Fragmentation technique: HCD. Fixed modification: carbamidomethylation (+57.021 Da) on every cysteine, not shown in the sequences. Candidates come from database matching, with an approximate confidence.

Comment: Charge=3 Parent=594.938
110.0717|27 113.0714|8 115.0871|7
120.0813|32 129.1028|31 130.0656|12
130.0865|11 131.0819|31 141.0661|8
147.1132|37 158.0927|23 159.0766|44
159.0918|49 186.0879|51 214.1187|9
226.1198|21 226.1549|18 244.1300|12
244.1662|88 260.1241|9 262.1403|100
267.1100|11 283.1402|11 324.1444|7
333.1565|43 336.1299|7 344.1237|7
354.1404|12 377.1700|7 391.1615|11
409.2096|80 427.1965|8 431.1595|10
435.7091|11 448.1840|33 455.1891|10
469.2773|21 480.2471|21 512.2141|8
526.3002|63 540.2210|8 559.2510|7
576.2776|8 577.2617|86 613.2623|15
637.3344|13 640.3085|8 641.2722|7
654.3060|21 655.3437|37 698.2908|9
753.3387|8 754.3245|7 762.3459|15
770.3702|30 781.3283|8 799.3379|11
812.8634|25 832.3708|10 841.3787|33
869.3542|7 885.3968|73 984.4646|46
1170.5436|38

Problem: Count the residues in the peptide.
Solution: 16 residues in total.

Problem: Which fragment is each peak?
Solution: 110.07 is imm H; 129.10 is y1-H2O; 130.09 is y1-NH3; 131.08 is a2; 141.07 is b2-H2O; 147.11 is y1; 159.08 is b2; 159.09 is imm W; 226.12 is PQ internal; 226.15 is y2-H2O; 244.17 is y2; 260.12 is b3; 267.11 is EH internal; 283.14 is GPQ internal; 324.14 is HW internal; 336.13 is SEH-H2O internal; 354.14 is SEH internal; 455.19 is TSEH internal; 469.28 is y4; 526.30 is y5; 540.22 is SEHW internal; 577.26 is y10-NH3++; 613.26 is b6; 637.33 is y6-H2O; 654.31 is y11++; 655.34 is y6; 753.34 is y7-NH3; 762.35 is y13++; 770.37 is y7; 781.33 is b7-H2O; 799.34 is b7; 812.86 is y14++; 832.37 is y15-H2O++; 841.38 is y15++; 885.40 is y8; 984.46 is y9; 1170.54 is y10

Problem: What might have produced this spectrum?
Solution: TGTSEHWVDDEGPQPK [confident]